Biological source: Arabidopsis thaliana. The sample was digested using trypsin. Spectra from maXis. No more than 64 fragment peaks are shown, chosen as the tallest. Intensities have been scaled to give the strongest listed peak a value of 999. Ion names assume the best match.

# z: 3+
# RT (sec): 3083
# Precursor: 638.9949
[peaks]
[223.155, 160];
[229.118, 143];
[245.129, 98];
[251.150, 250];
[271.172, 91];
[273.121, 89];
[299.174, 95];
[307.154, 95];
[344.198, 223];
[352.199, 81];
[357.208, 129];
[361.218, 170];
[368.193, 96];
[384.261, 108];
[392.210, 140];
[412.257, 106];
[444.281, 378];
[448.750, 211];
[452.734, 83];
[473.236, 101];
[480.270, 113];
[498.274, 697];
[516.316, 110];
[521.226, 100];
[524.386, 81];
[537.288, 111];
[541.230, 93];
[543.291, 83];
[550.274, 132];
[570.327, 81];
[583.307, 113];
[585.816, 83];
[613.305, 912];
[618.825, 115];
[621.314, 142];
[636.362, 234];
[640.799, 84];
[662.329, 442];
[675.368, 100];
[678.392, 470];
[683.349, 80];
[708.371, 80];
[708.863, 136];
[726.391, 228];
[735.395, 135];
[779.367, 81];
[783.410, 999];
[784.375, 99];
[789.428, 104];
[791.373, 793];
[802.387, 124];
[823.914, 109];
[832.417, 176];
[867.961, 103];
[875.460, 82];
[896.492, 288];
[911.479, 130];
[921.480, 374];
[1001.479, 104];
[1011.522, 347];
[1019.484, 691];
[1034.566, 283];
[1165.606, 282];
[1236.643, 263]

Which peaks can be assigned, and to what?
223.155,a2
229.118,int LD
245.129,y2-NH3
251.150,b2
307.154,y5²⁺
344.198,y3-NH3
352.199,b3
361.218,y3
392.210,y7²⁺
448.750,y8²⁺
452.734,b7²⁺
480.270,y4-H2O
498.274,y4
521.226,int YELD
541.230,int TFYE
613.305,y5
662.329,b5
708.371,y6-H2O
708.863,y12²⁺
726.391,y6
783.410,y7
791.373,b6
823.914,y14-H2O²⁺
896.492,y8
1001.479,b8-H2O
1011.522,y9
1019.484,b8

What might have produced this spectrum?
HLTFYELDLGLN[Deamidated]HVSR 99%

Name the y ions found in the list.
y3, y4, y5, y6, y7, y8, y9 and y12.